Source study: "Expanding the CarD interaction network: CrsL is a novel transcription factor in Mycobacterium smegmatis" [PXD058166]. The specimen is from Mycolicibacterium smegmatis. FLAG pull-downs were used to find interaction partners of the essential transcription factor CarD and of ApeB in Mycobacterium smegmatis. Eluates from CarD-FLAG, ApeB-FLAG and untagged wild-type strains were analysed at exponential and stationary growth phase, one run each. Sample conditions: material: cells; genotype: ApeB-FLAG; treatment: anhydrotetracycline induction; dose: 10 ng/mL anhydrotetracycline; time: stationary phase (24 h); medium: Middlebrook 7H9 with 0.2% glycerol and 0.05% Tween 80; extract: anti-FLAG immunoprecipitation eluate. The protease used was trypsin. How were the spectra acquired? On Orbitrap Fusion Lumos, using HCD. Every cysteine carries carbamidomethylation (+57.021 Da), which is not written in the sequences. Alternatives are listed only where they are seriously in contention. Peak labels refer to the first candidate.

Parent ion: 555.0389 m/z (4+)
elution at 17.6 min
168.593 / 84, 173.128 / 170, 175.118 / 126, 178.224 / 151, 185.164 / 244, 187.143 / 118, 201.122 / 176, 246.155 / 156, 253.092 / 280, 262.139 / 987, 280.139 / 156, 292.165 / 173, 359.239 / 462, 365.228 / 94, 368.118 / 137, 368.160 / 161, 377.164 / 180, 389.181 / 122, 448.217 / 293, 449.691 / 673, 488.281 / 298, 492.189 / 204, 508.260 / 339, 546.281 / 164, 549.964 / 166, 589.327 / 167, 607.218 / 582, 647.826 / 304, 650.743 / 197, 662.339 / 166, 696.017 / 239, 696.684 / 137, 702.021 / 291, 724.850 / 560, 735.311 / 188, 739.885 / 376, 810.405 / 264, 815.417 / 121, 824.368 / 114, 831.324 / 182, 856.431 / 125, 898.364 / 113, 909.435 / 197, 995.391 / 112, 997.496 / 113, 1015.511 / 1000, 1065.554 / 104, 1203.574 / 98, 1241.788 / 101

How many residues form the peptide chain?
22 residues.

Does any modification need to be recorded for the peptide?
No, none.

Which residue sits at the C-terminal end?
R, arginine.

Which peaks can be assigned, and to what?
| m/z | ion |
|---|---|
| 175.12 | y1 +R |
| 246.16 | y2 +A |
| 359.24 | y3 +L |
| 488.28 | y4 +E |
| 589.33 | y5 +T |
| 1015.51 | y10 |
| 508.26 | y10++ |
| 647.83 | y13++ +AAH |
| 739.89 | y15++ +AL |
| 702.02 | y21+++ |
| 810.41 | b8 |
| 1065.55 | b11 +LAA |
| 997.50 | y10-H2O |
| 856.43 | b18-H2O++ |
| 187.14 | a2 |
| 280.14 | AAH internal |

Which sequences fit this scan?
LTGHQTTALAAHPGASNTELAR - confident, 99%

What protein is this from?
Short-chain dehydrogenase/reductase SDR (MSMEI_0857, I7FX58), residues 194 to 215.

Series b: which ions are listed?
b8 and b11.

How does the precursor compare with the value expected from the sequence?
The calculated m/z is 555.0397, so the error is -1.5 ppm.

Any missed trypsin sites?
None.